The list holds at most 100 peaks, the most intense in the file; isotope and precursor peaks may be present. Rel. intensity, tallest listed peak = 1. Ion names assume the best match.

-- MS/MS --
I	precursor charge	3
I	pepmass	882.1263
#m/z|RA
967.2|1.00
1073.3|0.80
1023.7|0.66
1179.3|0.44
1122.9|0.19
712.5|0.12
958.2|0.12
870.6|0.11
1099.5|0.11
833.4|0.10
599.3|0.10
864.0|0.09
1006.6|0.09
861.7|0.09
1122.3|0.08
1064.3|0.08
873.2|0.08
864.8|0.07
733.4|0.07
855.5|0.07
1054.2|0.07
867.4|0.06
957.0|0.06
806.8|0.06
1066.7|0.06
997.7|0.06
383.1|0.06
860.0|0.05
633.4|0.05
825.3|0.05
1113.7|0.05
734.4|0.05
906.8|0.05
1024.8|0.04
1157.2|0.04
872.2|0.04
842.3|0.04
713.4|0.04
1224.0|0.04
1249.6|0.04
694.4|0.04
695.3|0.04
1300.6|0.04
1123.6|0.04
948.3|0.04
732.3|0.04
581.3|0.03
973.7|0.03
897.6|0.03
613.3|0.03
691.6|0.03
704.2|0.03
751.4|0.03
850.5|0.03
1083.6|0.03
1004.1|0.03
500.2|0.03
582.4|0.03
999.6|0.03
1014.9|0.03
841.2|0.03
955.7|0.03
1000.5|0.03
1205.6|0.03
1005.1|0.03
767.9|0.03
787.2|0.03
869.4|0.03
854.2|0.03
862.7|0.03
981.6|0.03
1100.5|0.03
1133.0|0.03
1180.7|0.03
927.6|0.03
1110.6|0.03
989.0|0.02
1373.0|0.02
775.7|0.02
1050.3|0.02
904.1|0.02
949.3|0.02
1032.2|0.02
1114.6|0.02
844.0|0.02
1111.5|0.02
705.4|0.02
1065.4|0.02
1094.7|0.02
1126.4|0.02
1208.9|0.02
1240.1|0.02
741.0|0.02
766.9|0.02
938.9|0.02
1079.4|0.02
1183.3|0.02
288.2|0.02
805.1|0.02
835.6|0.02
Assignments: b2 (288.2) | b4 (500.2) | b5 (599.3) | b6 (712.5) | b6 13C (713.4) | y7 (732.3) | y8 (833.4) | y19-H2O^2 (958.2) | y19^2 (967.2) | b19^2 (1006.6) | y20^2 (1023.7) | y21^2 (1073.3) | b21^2 (1099.5) | b10 (1110.6) | y22^2 (1122.9) | y23^2 or y11 (1179.3)
Best candidate: WTLVVIPDADKGLGTNMTVSVDANK
Probability: 99%
Chemical formula: C116H190N30O38S | Precursor mass error: -0.3 ppm | Share of listed intensity explained: 54% | Backbone bonds with an ion: 10 of 24 | Neutral mass: 2643.357 Da | Residues whose order the peaks leave open: W1-T2, P7-D10, K11-M17, S20-V21, D22-K25

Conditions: Species listed for the study: Bathymodiolus thermophilus and Bathymodiolus azoricus. Sample conditions: material: gill tissue. The digestion used trypsin. Fragment tolerance: 0.5 m/z.